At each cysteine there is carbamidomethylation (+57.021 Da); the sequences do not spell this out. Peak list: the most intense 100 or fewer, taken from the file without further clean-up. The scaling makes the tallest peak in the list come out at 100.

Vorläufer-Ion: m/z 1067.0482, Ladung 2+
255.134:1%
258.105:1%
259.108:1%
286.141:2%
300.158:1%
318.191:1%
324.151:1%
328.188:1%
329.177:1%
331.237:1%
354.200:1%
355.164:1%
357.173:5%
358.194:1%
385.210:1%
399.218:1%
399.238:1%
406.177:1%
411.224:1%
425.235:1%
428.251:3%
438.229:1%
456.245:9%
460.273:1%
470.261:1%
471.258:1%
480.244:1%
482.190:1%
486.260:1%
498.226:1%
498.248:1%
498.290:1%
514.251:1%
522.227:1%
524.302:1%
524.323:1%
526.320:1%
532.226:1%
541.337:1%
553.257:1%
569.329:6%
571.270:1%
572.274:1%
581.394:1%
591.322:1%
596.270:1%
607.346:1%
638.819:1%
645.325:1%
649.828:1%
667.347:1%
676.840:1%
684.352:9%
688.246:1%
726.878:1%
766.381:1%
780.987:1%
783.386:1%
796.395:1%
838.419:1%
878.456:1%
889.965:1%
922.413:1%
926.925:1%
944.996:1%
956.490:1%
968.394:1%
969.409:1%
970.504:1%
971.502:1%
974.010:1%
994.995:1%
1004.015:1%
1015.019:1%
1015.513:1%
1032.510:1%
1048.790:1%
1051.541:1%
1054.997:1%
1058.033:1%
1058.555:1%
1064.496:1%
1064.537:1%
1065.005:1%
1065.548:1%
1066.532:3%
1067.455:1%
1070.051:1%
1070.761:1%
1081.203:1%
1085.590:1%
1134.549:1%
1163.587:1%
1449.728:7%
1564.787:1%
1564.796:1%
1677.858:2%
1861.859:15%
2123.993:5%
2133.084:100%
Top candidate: GEVAVIDPGPDLPEHFEALK (prob. 90%)
Precursor mass error: +1.3 ppm
Matched intensity: 72%
Bonds covered: 12 of 19
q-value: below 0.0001
Source protein: Hydroxyacylglutathione hydrolase (CCNA_00971, A0A0H3C530)
Observed mass: 2132.082 Da
Peak identities: 2133.084 = prec+, 456.245 = b5+, 684.352 = b7+, 1449.728 = y13+, 569.329 = b6+, 357.173 = b4+, 428.251 = a5+, 286.141 = b3+, 1677.858 = y15+, 541.337 = a6+, 970.504 = y8+, 328.188 = internal VID, 480.244 = internal PGPDL, 1564.787 = y14+, 460.273 = y4+, 971.502 = y8+ isotope, 607.346 = y5+, 300.158 = internal EVA, 676.840 = y12++, 1058.033 = prec-H2O++, 838.419 = b9+, 438.229 = b5-H2O+, 1163.587 = b12+, 974.010 = y18++, 1032.510 = b11-H2O+, 331.237 = y3+

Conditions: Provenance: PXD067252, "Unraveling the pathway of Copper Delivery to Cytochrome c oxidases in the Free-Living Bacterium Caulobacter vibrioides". The sample was sourced from Caulobacter vibrioides NA1000. Experimental condition: strain: NA1000; material: whole cells. The proteins underwent trypsin digestion. The instrument used was timsTOF Pro.